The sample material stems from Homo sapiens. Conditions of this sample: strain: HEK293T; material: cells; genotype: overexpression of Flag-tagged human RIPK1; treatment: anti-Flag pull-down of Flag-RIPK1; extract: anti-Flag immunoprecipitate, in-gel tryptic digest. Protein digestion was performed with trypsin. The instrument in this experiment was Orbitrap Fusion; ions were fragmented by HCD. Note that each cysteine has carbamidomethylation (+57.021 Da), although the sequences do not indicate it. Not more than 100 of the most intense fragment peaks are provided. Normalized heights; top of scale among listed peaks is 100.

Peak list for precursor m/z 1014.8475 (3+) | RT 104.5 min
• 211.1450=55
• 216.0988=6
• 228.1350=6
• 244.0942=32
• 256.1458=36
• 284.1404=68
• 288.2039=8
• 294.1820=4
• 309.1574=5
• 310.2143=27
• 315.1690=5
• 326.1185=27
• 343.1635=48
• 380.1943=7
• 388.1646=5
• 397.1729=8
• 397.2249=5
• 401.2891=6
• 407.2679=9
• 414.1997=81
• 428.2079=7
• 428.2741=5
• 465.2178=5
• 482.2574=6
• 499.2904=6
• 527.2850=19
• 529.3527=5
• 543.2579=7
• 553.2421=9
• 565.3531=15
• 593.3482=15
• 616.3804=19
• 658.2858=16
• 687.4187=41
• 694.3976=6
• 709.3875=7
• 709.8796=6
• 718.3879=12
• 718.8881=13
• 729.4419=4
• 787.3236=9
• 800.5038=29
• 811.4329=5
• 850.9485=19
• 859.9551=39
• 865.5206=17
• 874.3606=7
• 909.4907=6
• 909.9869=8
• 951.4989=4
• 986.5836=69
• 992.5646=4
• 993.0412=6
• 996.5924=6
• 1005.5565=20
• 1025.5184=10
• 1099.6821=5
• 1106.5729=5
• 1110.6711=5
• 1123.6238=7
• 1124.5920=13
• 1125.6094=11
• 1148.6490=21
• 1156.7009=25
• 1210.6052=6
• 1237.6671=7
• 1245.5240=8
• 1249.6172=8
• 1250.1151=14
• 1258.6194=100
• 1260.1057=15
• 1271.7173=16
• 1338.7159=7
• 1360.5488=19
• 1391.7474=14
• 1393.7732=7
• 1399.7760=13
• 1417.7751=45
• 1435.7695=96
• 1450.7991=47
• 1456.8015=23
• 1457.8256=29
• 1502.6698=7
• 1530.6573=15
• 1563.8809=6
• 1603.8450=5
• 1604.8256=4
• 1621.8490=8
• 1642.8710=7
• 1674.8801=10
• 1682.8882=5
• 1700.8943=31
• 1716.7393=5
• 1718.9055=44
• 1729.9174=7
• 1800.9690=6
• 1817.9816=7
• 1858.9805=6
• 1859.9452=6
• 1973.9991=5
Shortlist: {"NEVAIPPNAYDESWGQDGIWIASQLLR": "confident"}
PTMs: none | Precursor mass error: +10.6 ppm | Bond coverage: 18 of 26 | Protein's organism: Homo sapiens
Peaks accounted for:
1258.6194: y(22)(2+)
414.1997: b(4)
986.5836: y(8)
343.1635: b(3)
687.4187: y(6)
244.0942: b(2)
800.5038: y(7)
1156.7009: y(10)
1456.8015: y(13)
616.3804: y(5)
527.2850: b(5)
1271.7173: y(11)
658.2858: internal PPNAYD
1250.1151: y(22)-NH3(2+)
1399.7760: y(12)
288.2039: y(2)
1249.6172: y(22)-H2O(2+)
397.1729: b(4)-NH3
1729.9174: y(15)
543.2579: internal PPNAY
380.1943: internal PPNA
1642.8710: y(14)
499.2904: a(5)
401.2891: y(3)
216.0988: a(2)
1973.9991: y(17)
309.1574: internal PPN
315.1690: a(3)
529.3527: y(4)
Apparently also in the isolation window: FSMVLPEVEAALAEIPGVR/2 at m/z 1014.55, with b(4) 465.2178, y(10) 996.5924, y(14) 1450.7991, y(15) 1563.8809